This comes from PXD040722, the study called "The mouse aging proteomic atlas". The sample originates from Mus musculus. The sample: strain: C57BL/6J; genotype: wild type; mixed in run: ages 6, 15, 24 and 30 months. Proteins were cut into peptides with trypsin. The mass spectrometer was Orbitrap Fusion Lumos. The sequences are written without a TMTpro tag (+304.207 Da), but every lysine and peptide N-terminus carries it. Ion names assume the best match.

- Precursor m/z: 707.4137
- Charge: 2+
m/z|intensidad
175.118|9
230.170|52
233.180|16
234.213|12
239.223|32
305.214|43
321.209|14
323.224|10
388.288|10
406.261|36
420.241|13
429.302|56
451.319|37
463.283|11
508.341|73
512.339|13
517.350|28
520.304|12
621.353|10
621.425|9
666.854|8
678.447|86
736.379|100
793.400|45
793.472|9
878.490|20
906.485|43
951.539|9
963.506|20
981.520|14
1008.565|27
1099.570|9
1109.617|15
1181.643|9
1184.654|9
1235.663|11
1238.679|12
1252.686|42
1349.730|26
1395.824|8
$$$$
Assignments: intact tag = 305.214, b1 = 406.261, y1 = 451.319, b2 = 463.283, y2 = 508.341, b3 = 520.304, b4 = 621.353, y3 = 621.425, y4 = 678.447, b5 = 736.379, b6 = 793.400, y5 = 793.472, a7 = 878.490, b7 = 906.485, y7 = 951.539, b8 = 963.506, y8 = 1008.565
Ranked matches:
1) TGGTDGIGK	0.99
Modifications: only the fixed ones | Error: +0.6 ppm | Intensity explained: 58% | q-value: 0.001 | Residues whose order the peaks leave open: none